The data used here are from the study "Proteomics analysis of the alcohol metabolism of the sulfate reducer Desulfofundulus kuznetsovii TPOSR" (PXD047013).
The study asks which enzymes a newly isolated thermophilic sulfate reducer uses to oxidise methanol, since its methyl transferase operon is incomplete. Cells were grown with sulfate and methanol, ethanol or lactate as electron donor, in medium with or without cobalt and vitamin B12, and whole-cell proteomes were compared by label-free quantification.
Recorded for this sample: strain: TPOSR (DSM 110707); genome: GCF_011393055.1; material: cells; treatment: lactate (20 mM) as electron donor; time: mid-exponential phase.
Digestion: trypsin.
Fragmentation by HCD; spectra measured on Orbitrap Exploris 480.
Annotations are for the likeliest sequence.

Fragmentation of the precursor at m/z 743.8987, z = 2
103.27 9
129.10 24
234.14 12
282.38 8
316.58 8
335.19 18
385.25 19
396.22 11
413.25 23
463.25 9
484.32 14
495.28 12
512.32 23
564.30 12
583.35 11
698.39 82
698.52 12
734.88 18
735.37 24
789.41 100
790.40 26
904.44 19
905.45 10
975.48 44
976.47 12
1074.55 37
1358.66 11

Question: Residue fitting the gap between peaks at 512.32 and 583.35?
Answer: The two peaks differ by 71.03; this matches alanine (A), residue mass 71.04.

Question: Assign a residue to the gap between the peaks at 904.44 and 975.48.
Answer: They sit 71.04 apart, and that matches alanine (A) (residue mass 71.04).

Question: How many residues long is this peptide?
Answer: Its length is 15 residues.

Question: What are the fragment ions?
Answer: y1-H2O at 129.10, y2 at 234.14, y3 at 335.19, a4 at 385.25, b4-NH3 at 396.22, b4 at 413.25, y5 at 463.25, a5 at 484.32, b5-NH3 at 495.28, b5 at 512.32, y6 at 564.30, b6 at 583.35, b7 at 698.39, precursor-H2O(2+) at 734.88, precursor-NH3(2+) at 735.37, y8 at 789.41, y9 at 904.44, y10 at 975.48, y11 at 1074.55

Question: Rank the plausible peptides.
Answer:
#1 KGNIVADPQTGATSK, high

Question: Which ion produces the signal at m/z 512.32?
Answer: At m/z 512.32 the ion is b5, which denotes the first 5 residues (KGNIV), charge 1+.

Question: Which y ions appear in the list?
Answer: y2, y3, y5, y6, y8, y9, y10 and y11.

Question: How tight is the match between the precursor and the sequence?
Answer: The calculated m/z equals 743.8966; accordingly, the error equals +2.8 ppm.